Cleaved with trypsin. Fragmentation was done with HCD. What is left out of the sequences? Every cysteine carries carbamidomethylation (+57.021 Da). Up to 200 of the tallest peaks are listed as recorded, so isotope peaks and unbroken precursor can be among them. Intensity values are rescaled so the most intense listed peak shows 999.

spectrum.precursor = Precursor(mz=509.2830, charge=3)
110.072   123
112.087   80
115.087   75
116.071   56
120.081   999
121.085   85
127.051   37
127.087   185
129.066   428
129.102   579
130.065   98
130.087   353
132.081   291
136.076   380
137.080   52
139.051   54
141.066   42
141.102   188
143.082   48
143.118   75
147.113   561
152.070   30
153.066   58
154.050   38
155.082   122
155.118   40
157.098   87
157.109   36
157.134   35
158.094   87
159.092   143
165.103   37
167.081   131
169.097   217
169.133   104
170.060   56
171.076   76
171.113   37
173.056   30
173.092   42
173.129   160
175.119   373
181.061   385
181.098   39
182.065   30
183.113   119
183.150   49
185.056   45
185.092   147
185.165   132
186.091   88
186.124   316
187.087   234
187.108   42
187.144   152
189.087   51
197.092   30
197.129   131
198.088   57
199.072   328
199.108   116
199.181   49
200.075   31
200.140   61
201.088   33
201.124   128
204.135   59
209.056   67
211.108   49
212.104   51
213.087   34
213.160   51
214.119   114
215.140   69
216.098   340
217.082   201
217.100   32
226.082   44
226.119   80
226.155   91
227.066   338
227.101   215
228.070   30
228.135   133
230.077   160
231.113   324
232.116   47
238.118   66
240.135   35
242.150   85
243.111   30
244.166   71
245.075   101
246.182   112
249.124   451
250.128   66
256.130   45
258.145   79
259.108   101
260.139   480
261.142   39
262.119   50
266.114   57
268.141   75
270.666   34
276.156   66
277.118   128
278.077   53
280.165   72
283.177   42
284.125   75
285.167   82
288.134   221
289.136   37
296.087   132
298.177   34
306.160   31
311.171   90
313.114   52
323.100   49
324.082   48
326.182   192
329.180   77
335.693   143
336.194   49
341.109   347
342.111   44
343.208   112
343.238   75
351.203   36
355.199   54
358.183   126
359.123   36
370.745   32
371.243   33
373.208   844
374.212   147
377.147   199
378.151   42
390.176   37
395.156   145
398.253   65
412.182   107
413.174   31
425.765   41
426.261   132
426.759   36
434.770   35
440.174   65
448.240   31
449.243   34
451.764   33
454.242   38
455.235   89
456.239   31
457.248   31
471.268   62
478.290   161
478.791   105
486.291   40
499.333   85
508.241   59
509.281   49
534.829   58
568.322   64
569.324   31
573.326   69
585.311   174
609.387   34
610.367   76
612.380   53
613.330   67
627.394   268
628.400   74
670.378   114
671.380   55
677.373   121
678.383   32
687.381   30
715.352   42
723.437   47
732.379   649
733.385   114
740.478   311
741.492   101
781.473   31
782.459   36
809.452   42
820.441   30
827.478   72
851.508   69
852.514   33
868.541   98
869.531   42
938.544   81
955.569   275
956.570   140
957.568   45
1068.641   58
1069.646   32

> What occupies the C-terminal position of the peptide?
The residue is lysine (K).

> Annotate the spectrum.
- y1, 147.113
- y2, 246.182
- y3, 343.238
- y4, 499.333
- y5, 627.394
- y6, 740.478
- y6++, 370.745
- y7, 868.541
- y7++, 434.770
- y8, 955.569
- y8++, 478.290
- y9, 1068.641
- y9++, 534.829
- b2, 245.075
- b3, 359.123
- y1-H2O, 129.102
- y1-NH3, 130.087
- y5-NH3, 610.367
- y7-NH3, 851.508
- y7-NH3++, 426.261
- y8-NH3, 938.544
- b2-H2O, 227.066
- b3-H2O, 341.109
- b4-H2O, 440.174
- a2, 217.082
- parent+++, 509.281
- int ISQ-H2O, 311.171
- int ISQ, 329.180
- int IQR, 398.253
- imm(R-NH3), 112.087
- b2-H2O isotope, 228.070
- b3-H2O isotope, 342.111
- y7-NH3++ isotope, 426.759
- y8++ isotope, 478.791
- y5 isotope, 628.400
- y7-NH3 isotope, 852.514
- y8 isotope, 956.570
- y8 2nd isotope, 957.568
- y9 isotope, 1069.646

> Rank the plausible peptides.
EDNVISQIQRPVK
Posterior probability: 0.99

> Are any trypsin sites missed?
Count: 0.

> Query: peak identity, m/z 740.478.
You are looking at y6 at m/z 740.478, which corresponds to the last 6 residues (IQRPVK), charge 1+.